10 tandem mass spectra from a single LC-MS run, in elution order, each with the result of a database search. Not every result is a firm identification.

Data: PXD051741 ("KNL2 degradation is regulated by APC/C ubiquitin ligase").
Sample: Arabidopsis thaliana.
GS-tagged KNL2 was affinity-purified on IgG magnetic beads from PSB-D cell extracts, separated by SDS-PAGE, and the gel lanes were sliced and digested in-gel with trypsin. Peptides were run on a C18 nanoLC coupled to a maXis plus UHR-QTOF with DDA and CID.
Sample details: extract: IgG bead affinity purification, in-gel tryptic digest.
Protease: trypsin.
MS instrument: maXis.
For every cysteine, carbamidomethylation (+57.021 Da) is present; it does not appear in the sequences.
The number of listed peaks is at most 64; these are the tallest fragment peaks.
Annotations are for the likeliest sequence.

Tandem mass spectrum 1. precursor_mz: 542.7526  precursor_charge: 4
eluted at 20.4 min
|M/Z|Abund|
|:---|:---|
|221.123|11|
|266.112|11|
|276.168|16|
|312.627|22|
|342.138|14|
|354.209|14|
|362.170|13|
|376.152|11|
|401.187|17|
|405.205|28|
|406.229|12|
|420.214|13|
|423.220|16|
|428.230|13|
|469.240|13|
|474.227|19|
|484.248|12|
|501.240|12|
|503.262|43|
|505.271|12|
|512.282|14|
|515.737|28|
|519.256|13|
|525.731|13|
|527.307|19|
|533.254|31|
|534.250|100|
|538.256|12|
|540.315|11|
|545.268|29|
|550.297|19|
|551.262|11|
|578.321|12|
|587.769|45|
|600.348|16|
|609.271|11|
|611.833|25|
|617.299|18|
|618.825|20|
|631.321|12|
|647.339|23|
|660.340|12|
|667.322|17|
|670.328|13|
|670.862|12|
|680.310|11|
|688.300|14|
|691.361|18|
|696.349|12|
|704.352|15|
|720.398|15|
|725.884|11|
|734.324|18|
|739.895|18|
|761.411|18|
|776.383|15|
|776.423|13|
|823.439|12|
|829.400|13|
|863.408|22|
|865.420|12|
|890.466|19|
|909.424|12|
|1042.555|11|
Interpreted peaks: 534.250 is y4, 515.737 is b10-H2O(2+), 405.205 is y3, 647.339 is y5, 863.408 is y7, 734.324 is b7, 276.168 is y2, 776.383 is y6, 688.300 is b13-NH3(2+), 829.400 is b8-H2O, 538.256 is precursor-H2O(4+), 609.271 is y10-NH3(2+)
Peptide candidates:
- TESAHAHISNQESELEETR (confidence 90%)
PTMs: none
Calculated monoisotopic mass: 2166.9778 Da
Error: +1.6 ppm
Bonds covered: 7 of 18
Stretches of unproven order: T1-H7, I8-E12, T18-R19

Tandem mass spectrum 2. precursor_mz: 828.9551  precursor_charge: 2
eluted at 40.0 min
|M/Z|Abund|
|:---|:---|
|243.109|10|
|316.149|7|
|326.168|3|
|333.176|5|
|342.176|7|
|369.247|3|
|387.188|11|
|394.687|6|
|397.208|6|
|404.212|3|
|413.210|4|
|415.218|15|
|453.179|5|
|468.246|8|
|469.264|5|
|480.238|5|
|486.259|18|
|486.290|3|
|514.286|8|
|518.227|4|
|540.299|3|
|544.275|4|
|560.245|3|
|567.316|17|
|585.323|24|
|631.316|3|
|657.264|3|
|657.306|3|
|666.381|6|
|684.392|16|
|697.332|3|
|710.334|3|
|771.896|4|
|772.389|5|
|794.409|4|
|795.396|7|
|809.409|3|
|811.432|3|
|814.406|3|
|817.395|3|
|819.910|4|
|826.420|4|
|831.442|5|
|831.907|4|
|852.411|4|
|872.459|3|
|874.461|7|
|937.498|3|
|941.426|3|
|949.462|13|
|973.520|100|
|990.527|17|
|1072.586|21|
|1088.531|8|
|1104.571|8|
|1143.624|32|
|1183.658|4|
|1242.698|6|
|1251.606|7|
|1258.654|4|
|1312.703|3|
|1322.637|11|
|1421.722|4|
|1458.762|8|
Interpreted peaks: 973.520 is y9, 1143.624 is y11, 585.323 is b6, 1072.586 is y10, 567.316 is b6-H2O, 684.392 is b7, 415.218 is b4, 387.188 is SEVA internal, 1458.762 is y14, 514.286 is b5, 316.149 is VSE internal, 397.208 is b4-H2O, 666.381 is b7-H2O, 1242.698 is y12, 326.168 is VPE internal, 657.306 is PETEVT internal, 486.290 is a5
Peptide candidates:
- VVSEVAVPETEVTAVK (confidence 90%)
PTMs: none
Calculated monoisotopic mass: 1655.8982 Da
Error: -1.5 ppm
Bonds covered: 5 of 15
Stretches of unproven order: S3-E4, P8-K16

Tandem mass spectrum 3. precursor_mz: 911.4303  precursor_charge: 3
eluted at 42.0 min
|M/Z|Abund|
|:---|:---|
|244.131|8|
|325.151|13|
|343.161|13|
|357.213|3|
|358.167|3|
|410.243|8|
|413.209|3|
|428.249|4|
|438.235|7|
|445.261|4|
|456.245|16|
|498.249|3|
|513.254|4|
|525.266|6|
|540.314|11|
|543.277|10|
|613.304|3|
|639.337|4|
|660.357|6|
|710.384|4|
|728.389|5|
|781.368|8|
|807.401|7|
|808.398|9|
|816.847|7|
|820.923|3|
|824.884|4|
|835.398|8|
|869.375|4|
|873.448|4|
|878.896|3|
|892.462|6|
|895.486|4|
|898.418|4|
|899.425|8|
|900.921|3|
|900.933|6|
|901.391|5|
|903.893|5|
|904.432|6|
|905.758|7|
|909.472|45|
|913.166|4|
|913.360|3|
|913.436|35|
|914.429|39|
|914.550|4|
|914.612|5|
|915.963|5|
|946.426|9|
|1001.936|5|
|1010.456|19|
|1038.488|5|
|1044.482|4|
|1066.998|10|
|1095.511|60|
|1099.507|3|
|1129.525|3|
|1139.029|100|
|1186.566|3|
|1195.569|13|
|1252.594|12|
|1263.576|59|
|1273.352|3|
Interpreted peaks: 1139.029 is y21(2+), 1095.511 is y20(2+), 1010.456 is y18(2+), 456.245 is b4, 343.161 is b3, 325.151 is b3-H2O, 1195.569 is y22(2+), 1252.594 is y23(2+), 543.277 is b5, 1066.998 is y19(2+), 946.426 is y17(2+), 835.398 is y23(3+), 438.235 is b4-H2O, 905.758 is precursor-NH3(3+), 525.266 is b5-H2O, 1001.936 is y18-NH3(2+), 428.249 is y4-NH3, 824.884 is y15(2+), 1186.566 is y22-H2O(2+)
Peptide candidates:
- EVNISGLQNEAEDDSKETNDVVAQK (confidence 90%)
PTMs: none
Calculated monoisotopic mass: 2731.2784 Da
Error: -3.4 ppm
Bonds covered: 8 of 24
Protein's organism: Arabidopsis thaliana
Stretches of unproven order: E1-V2, N9-E10, A11-K25

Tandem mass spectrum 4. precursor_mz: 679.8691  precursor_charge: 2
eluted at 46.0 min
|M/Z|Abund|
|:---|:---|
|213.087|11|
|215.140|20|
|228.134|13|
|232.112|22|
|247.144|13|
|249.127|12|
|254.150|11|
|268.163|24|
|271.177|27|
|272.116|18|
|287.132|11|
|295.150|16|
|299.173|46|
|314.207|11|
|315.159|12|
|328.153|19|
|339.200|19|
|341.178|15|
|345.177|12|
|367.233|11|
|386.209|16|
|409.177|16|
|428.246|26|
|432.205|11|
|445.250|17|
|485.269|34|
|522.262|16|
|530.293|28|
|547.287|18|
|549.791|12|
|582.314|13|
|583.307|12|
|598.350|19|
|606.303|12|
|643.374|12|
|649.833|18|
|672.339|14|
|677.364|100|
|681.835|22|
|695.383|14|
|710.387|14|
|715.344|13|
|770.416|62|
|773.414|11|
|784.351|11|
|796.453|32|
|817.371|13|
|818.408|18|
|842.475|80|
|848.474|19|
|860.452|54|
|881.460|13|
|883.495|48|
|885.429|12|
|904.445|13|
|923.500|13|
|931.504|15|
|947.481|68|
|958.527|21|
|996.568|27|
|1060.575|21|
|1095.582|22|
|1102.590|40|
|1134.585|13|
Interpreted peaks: 860.452 is y7, 883.495 is y8-CH4SO, 299.173 is b3, 271.177 is a3, 1060.575 is y9, 409.177 is y3, 522.262 is y4, 345.177 is y3-CH4SO
Peptide candidates:
- ANILSPIQLM(+15.99)DK (confidence 90%)
PTMs: oxidation on M10
Calculated monoisotopic mass: 1357.7275 Da
Error: -2.9 ppm
Bonds covered: 4 of 11
Stretches of unproven order: A1-I3, L4-S5, P6-Q8, M10-K12

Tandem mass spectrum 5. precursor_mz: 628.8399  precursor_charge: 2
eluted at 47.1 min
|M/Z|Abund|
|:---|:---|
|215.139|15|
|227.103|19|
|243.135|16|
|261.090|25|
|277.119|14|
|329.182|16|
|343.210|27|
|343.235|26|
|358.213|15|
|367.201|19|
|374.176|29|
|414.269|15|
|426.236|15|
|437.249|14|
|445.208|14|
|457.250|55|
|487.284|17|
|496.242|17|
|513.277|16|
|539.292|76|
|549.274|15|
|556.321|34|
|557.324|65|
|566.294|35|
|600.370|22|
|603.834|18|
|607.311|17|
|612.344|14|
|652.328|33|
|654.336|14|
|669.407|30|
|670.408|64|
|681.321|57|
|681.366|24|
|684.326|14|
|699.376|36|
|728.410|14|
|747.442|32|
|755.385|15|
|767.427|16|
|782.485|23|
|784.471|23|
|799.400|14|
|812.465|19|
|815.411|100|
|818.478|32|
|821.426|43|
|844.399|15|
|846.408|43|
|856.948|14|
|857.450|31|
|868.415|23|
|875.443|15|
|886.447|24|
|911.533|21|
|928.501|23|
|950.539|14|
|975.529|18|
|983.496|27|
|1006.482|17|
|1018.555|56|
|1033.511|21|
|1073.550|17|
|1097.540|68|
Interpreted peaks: 815.411 is y7, 928.501 is y8, 329.182 is b4
Peptide candidates:
- ASGLLPIVDEDK (confidence 60%)

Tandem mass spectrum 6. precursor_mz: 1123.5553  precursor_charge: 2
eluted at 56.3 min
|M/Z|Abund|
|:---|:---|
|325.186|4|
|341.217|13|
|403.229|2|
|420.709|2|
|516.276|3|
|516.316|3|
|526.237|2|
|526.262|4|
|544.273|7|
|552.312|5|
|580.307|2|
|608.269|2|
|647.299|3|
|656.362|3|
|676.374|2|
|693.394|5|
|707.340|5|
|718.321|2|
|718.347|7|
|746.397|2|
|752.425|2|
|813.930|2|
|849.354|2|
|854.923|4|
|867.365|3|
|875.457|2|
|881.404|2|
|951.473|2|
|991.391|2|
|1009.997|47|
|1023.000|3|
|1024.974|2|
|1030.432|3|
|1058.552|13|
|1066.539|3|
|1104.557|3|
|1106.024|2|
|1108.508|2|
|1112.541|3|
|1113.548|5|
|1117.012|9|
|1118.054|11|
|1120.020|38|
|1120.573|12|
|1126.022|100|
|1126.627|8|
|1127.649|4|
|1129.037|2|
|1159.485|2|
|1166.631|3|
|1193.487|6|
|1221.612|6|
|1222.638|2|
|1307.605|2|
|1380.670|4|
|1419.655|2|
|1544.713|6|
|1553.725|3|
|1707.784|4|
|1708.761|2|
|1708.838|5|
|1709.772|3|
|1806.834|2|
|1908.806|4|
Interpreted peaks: 1009.997 is y21(2+), 693.394 is b7, 552.312 is a6, 325.186 is b3, 1553.725 is y16, 1066.539 is y22(2+), 516.316 is y5, 580.307 is b6, 403.229 is y4, 676.374 is b7-NH3
Peptide candidates:
- NLPPSAIGDSAGFDAM(+15.99)GLLAANK (confidence 90%)
PTMs: oxidation on M16
Calculated monoisotopic mass: 2245.1049 Da
Error: -3.9 ppm
Bonds covered: 7 of 22
Stretches of unproven order: P4-A6, G8-L18, A20-K23

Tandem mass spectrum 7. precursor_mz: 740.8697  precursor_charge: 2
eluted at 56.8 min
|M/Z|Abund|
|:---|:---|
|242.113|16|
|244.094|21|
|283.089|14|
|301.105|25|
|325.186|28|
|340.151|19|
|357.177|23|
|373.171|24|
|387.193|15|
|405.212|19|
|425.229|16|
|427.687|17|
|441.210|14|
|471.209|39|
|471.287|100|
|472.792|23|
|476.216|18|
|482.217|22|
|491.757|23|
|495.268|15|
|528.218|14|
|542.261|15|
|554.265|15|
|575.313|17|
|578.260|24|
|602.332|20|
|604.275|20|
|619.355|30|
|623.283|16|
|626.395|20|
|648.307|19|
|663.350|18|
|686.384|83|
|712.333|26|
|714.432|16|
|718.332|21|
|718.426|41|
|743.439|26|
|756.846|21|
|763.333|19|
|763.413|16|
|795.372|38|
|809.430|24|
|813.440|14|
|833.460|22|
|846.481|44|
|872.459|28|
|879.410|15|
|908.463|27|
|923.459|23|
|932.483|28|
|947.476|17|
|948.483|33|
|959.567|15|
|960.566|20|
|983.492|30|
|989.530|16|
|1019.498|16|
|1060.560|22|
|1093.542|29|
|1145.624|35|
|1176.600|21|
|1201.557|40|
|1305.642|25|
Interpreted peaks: 471.287 is y8-H2O(2+), 846.481 is y7, 718.426 is y6, 1145.624 is y10, 619.355 is y5, 602.332 is y5-NH3, 959.567 is y8
Peptide candidates:
- MGM(+15.99)DALQVFPISR (confidence 60%)
- M(+15.99)GMDALQVFPISR (confidence 30%)
Localization is not certain.

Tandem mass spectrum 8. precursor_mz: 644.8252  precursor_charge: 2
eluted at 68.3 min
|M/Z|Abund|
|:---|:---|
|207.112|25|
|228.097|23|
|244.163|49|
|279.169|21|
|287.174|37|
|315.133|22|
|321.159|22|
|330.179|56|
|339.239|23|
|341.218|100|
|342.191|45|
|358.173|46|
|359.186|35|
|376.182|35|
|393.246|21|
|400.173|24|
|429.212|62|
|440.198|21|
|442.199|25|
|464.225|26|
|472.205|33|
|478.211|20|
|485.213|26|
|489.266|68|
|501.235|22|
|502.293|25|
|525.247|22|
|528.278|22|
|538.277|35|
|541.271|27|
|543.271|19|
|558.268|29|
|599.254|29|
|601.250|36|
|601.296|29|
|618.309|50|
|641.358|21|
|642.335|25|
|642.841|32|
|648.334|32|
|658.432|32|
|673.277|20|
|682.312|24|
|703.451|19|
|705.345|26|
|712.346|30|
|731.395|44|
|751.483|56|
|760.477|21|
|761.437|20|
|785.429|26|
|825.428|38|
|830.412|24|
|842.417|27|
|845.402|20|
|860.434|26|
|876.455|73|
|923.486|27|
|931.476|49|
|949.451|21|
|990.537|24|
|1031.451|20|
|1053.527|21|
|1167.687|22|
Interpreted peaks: 489.266 is y4, 429.212 is b4, 330.179 is a3, 618.309 is y5, 931.476 is y8, 358.173 is b3, 731.395 is y6, 472.205 is LEND internal, 842.417 is y7-H2O, 860.434 is y7
Peptide candidates:
- (-17.03)-QFVAELENDLK (confidence 99%)
PTMs: cyclisation to pyroglutamate on the N-terminus
Calculated monoisotopic mass: 1287.6347 Da
Error: +0.9 ppm
Bonds covered: 5 of 10
Stretches of unproven order: Q1-V3, N8-K11

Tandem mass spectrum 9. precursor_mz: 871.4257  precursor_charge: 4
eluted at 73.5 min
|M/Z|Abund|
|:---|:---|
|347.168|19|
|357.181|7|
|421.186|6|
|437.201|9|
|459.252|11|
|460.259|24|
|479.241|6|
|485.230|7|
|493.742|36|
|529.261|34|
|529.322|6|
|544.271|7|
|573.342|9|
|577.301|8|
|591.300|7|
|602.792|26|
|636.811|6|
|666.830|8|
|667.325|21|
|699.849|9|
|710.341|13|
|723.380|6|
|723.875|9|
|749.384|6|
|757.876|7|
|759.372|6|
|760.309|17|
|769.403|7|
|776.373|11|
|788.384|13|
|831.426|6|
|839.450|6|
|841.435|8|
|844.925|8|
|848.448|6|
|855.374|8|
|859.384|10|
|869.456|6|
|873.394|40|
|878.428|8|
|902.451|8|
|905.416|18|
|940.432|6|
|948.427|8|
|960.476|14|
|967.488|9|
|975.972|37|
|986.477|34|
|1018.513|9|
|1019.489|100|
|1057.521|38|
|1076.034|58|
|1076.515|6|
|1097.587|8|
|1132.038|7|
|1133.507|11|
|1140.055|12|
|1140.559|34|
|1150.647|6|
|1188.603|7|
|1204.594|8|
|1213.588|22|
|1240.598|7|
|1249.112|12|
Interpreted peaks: 1019.489 is y17(2+), 1076.034 is y18(2+), 873.394 is b8, 1057.521 is b10, 975.972 is y16(2+), 493.742 is b9(2+), 986.477 is b9, 529.261 is b10(2+), 602.792 is b11(2+), 460.259 is LAFQ internal, 1213.588 is y20(2+), 760.309 is b7, 788.384 is y13(2+), 1249.112 is y21(2+), 1140.055 is y19(2+), 723.875 is b13(2+) isotope, 967.488 is y8, 437.201 is b8(2+), 1204.594 is b11, 855.374 is b8-H2O, 666.830 is b12(2+), 902.451 is y15(2+), 844.925 is y14(2+), 544.271 is y9-NH3(2+), 1240.598 is y21-NH3(2+), 485.230 is b9-NH3(2+), 757.876 is b14-H2O(2+), 831.426 is b15-H2O(2+), 839.450 is y7, 723.380 is b13(2+)
Peptide candidates:
- SENKDDALLAFQISFDLVENEHQAFLM(+15.99)SVR (confidence 90%)
PTMs: oxidation on M27
Calculated monoisotopic mass: 3481.6824 Da
Error: -2.5 ppm
Bonds covered: 13 of 29
Protein's organism: Arabidopsis thaliana
Stretches of unproven order: S1-A7, V18-H22, A24-R30

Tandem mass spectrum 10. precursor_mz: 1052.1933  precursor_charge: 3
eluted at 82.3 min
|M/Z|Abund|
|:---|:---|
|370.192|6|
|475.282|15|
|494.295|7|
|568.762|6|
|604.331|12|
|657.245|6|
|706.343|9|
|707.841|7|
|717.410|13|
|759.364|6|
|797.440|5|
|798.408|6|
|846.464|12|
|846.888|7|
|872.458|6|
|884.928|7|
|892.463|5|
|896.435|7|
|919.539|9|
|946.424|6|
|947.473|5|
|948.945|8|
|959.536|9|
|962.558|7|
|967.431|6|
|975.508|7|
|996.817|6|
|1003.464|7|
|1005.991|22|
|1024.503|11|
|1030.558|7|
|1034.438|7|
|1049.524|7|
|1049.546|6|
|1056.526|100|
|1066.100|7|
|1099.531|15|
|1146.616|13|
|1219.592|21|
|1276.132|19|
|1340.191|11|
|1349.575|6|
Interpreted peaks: 1219.592 is b21(2+), 1276.132 is b22(2+), 475.282 is y4, 717.410 is y6, 604.331 is y5, 846.464 is y7, 1024.503 is b9, 706.343 is b12(2+), 959.536 is y8, 948.945 is b16(2+), 1030.558 is y9, 872.458 is y15(2+)
Peptide candidates:
- IHESVVMDLCQVLDQELDALEIETVQK (confidence 90%)
PTMs: only the fixed ones
Calculated monoisotopic mass: 3153.5574 Da
Error: +0.2 ppm
Bonds covered: 9 of 26
Stretches of unproven order: I1-L9, C10-V12, L13-E16, L17-D18, T24-K27